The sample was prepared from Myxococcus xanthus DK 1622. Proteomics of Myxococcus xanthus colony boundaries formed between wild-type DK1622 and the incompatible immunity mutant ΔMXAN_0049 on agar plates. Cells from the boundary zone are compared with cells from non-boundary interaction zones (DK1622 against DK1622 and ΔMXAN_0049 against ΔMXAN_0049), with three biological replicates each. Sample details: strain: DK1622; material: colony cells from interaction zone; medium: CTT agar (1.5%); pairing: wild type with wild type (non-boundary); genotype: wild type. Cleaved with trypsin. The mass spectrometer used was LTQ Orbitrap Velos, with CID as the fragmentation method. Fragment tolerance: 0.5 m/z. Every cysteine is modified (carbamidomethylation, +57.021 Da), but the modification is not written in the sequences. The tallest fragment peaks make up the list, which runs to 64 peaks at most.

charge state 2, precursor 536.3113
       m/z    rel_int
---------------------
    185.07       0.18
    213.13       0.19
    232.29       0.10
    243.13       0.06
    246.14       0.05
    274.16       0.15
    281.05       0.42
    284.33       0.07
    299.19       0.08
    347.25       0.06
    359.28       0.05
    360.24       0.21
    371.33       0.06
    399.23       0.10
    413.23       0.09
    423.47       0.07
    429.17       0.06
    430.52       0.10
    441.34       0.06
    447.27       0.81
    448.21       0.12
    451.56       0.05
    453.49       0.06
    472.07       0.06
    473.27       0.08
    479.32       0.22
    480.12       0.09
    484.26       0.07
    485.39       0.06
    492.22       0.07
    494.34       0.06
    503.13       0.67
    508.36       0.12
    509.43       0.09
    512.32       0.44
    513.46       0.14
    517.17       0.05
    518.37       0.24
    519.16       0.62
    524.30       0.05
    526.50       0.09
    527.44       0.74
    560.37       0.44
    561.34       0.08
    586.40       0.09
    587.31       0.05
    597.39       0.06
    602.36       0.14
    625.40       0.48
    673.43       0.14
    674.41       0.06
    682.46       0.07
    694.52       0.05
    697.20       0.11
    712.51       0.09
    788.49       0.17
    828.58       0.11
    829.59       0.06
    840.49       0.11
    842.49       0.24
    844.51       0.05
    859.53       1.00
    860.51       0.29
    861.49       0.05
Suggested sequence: LVADLLSQGR [99%]
Mods: none | Formula: C46H82N14O15 | Explained intensity: 61% | Bond coverage: 7 of 9 | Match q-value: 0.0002 | Protein: ribose-phosphate diphosphokinase (MXAN_7156, Q1CWF4) | Protein positions: 113-122 | Species: Myxococcus xanthus | Neutral mass: 1070.608 Da | Stretches of unproven order: L1-V2, G9-R10
Peaks accounted for:
213.13,b2
232.29,y2
281.05,y5^2
284.33,b3
360.24,y3
371.33,a4
399.23,b4
429.17,y4-18
430.52,y8^2
447.27,y4
448.21,y4+i
494.34,b5-18
512.32,b5
513.46,b5+i
527.44,parent-18^2
560.37,y5
561.34,y5+i
597.39,a6
625.40,b6
673.43,y6
674.41,y6+i
694.52,b7-18
712.51,b7
788.49,y7
840.49,b8
842.49,y8-17
859.53,y8
860.51,y8+i